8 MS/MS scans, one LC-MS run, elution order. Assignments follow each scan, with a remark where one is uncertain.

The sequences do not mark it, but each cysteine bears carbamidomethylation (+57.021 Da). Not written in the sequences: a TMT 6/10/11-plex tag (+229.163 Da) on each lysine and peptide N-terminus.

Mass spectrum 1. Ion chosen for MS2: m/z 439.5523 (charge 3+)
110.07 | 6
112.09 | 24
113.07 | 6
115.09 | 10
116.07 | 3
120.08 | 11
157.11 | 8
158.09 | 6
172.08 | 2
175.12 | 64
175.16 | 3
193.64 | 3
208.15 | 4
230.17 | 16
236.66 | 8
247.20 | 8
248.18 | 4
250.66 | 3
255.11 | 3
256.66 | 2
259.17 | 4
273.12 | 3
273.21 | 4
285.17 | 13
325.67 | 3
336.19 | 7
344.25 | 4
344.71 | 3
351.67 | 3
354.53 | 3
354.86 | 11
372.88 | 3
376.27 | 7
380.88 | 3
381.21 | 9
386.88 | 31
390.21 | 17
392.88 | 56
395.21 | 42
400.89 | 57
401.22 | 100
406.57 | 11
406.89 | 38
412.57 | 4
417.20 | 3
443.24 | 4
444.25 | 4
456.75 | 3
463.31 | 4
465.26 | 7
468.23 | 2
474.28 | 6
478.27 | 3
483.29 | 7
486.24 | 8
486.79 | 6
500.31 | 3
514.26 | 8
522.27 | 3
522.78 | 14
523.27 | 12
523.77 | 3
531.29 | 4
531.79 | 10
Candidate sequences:
#1 RGGS(ph)FGRDR, probability 70%
Assigned peaks:
175.12: y1
325.67: y5²⁺
193.64: b1²⁺
500.31: b3
250.66: b3²⁺
157.11: y1-H2O
158.09: y1-NH3
273.12: y2-NH3
486.24: y4-NH3
417.20: y8-H3PO4²⁺
483.29: b3-NH3
285.17: b4-H3PO4²⁺
465.26: b7-H3PO4²⁺
522.78: b8-H3PO4²⁺
406.89: p-H3PO4³⁺
112.09: imm. R-NH3
120.08: imm. F
230.17: whole tag

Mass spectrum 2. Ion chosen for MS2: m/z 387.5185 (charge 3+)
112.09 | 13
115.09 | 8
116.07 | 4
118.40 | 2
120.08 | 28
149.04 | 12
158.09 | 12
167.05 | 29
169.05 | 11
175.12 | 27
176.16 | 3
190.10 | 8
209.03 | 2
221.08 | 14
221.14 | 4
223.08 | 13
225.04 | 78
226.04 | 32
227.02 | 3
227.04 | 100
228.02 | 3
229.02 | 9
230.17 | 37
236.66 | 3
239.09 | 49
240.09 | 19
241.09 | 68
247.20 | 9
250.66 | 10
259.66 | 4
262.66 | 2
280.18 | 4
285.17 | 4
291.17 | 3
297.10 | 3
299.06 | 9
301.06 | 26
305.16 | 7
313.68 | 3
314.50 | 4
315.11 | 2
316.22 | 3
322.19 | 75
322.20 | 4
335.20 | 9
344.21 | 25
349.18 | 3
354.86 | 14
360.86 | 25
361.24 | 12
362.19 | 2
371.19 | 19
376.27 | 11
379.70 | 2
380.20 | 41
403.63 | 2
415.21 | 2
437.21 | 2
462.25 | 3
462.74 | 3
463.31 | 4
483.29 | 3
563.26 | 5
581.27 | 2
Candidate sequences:
#1 NRS(ph)GDFR, probability 95%
Assigned peaks:
175.12: y1
322.19: y2
437.21: y3
221.08: y5³⁺
344.21: b1
250.66: b2²⁺
158.09: y1-NH3
305.16: y2-NH3
563.26: y5-H3PO4
483.29: b2-NH3
285.17: b3-H3PO4²⁺
313.68: b4-H3PO4²⁺
371.19: b5-H3PO4²⁺
316.22: a1
354.86: p-H3PO4³⁺
112.09: imm. R-NH3
120.08: imm. F
230.17: whole tag

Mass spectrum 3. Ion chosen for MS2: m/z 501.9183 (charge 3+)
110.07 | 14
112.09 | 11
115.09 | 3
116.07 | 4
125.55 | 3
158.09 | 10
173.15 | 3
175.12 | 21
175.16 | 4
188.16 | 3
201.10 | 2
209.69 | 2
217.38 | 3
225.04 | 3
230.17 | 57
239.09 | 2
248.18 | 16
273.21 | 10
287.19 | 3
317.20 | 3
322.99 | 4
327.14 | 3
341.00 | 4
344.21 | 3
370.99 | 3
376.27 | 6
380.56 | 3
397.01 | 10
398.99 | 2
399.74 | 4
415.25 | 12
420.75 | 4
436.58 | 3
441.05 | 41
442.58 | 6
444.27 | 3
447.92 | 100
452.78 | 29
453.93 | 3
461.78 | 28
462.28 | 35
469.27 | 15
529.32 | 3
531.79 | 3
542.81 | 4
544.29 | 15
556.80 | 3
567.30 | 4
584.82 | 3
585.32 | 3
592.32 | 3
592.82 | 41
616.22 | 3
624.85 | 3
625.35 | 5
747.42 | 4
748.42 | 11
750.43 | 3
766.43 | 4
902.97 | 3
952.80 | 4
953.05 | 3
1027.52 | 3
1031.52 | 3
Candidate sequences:
#1 GGAEGGKS(ph)M(ox)R, probability 85%
Assigned peaks:
175.12: y1
287.19: b1
344.21: b2
415.25: b3
544.29: b4
158.09: y1-NH3
748.42: y4-H3PO4
531.79: y8-H3PO4²⁺
542.81: b8-H3PO4²⁺
112.09: imm. R-NH3
230.17: whole tag

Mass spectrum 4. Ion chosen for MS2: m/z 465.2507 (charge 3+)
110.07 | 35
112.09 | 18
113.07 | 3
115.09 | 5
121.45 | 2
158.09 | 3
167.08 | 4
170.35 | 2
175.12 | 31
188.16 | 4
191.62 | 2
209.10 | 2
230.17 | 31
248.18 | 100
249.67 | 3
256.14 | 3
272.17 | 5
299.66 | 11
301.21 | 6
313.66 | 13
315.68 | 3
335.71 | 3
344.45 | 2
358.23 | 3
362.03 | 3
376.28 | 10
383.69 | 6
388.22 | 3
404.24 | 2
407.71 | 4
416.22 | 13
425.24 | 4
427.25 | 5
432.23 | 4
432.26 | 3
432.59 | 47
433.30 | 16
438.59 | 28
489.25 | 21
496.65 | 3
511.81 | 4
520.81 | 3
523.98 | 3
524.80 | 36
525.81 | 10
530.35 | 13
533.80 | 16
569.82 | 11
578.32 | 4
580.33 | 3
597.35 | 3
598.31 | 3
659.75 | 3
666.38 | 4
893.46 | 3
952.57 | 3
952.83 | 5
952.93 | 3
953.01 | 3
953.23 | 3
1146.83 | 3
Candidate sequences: no peptide assigned

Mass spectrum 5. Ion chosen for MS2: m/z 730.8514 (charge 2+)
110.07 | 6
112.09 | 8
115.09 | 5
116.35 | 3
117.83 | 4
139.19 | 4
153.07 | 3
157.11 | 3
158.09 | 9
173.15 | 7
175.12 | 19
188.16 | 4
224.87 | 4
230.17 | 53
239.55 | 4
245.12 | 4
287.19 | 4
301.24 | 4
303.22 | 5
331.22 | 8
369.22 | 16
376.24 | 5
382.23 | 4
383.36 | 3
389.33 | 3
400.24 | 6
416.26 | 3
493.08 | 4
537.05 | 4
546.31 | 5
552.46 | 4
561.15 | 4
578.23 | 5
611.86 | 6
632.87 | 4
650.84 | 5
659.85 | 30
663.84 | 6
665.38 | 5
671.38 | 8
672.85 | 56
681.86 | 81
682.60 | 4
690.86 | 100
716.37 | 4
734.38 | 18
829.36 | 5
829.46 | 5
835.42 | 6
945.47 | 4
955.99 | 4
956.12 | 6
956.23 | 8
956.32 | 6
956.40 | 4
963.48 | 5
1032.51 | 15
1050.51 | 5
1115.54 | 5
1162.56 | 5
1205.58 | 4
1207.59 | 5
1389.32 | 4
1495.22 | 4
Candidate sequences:
#1 TS(ph)QTSLANSSR, probability 90%
Assigned peaks:
175.12: y1
734.38: y7
835.42: y8
963.48: y9
331.22: b1
157.11: y1-H2O
158.09: y1-NH3
245.12: y2-NH3
945.47: y9-H2O
1032.51: y10-H3PO4
400.24: b2-H3PO4
716.37: b5-H3PO4
829.46: b6-H3PO4
303.22: a1
681.86: p-H3PO4²⁺
112.09: imm. R-NH3
230.17: whole tag

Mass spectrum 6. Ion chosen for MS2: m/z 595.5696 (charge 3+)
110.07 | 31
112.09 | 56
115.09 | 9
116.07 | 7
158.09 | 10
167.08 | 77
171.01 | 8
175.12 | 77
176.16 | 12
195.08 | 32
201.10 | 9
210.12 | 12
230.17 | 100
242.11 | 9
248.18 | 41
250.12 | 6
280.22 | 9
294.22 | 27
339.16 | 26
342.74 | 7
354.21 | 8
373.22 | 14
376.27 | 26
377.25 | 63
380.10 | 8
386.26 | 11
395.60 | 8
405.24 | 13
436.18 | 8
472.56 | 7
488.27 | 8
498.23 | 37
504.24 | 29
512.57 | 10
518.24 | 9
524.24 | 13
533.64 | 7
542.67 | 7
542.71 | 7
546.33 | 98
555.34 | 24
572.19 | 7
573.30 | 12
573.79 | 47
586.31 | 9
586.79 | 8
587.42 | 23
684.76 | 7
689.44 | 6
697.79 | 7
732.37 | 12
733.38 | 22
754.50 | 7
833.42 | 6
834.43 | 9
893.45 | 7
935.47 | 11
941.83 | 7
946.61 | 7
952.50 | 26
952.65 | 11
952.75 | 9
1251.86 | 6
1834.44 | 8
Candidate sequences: not identified

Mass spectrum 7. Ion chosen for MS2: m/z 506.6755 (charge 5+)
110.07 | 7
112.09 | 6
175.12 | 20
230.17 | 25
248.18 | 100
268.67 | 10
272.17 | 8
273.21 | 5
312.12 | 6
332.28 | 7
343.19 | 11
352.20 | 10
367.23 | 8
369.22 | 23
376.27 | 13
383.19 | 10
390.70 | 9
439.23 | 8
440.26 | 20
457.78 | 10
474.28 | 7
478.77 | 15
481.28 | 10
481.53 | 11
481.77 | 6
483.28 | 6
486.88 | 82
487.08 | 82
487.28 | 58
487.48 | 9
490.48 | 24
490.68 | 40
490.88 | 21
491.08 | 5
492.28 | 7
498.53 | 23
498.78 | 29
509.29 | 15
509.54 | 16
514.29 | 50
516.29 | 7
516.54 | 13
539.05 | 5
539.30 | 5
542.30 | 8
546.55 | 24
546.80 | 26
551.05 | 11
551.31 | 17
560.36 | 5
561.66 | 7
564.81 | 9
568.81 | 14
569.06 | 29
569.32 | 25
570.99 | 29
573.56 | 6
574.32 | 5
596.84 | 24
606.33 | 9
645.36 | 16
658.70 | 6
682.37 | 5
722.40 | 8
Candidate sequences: unassigned

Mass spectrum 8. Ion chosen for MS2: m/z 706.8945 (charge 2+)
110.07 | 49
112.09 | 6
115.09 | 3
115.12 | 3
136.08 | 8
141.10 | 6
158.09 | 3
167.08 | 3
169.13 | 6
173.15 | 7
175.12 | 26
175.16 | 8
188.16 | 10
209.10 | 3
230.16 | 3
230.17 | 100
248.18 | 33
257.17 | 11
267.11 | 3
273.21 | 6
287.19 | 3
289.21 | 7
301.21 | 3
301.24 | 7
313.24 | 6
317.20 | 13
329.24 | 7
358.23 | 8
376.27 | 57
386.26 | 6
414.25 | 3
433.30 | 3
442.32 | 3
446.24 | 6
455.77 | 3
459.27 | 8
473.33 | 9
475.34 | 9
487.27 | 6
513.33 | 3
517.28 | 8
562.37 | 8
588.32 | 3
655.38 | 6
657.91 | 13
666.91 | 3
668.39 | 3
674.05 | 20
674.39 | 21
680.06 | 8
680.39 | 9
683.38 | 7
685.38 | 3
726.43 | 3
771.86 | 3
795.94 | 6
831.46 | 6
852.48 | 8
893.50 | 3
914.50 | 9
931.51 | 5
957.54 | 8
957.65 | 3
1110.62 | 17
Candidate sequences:
#1 SPVGPSREAAGR, probability 85%
Assigned peaks:
175.12: y1
317.20: b1
414.25: b2
455.77: b7²⁺
158.09: y1-NH3
893.50: b7-NH3
289.21: a1
386.26: a2
112.09: imm. R-NH3
230.17: whole tag

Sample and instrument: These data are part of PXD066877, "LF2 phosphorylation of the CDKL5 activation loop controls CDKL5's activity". Source organism: Chlamydomonas reinhardtii. Digestion enzyme: trypsin. Fragment ions were generated by HCD.